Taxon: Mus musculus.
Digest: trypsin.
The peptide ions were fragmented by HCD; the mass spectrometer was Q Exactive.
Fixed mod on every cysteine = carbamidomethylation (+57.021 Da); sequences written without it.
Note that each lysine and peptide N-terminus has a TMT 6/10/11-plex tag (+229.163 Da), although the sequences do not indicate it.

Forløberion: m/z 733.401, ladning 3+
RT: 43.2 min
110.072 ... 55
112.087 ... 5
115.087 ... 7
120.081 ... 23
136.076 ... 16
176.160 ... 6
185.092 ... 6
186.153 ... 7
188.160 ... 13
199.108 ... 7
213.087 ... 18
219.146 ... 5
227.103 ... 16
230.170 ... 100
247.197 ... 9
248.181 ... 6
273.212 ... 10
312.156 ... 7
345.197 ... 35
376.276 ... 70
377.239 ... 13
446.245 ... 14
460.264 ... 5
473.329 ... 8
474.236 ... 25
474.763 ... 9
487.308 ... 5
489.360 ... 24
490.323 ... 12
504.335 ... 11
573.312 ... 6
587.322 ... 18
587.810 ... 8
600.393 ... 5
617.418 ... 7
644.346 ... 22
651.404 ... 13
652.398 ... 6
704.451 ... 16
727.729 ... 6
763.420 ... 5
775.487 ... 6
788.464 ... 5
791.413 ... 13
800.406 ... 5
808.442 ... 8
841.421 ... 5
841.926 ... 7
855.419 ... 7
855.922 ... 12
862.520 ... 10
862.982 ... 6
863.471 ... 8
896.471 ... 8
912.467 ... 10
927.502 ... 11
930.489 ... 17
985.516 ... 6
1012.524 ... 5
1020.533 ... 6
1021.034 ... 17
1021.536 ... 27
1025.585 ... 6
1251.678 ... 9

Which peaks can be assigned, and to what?
376.28 -> y1, 489.36 -> y2, 617.42 -> y3, 704.45 -> y4, 775.49 -> y5, 862.52 -> y6, 1025.59 -> y7, 1251.68 -> y9, 862.98 -> y13 2+, 927.50 -> y14 2+, 345.20 -> b1, 474.24 -> b2, 587.32 -> b3, 644.35 -> b4, 791.41 -> b5, 855.42 -> b13 2+, 600.39 -> y3-NH3, 930.49 -> b6-NH3, 446.25 -> a2, 763.42 -> a5, 727.73 -> precursor-NH3 3+, 199.11 -> int. PE-CO, 227.10 -> int. PE, 112.09 -> R-NH3 immonium, 120.08 -> F immonium, 136.08 -> Y immonium, 230.17 -> cleaved tag, 855.92 -> b13 2+ 13C

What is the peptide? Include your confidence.
DELGFRPEYSASQLK
Confidence: 99%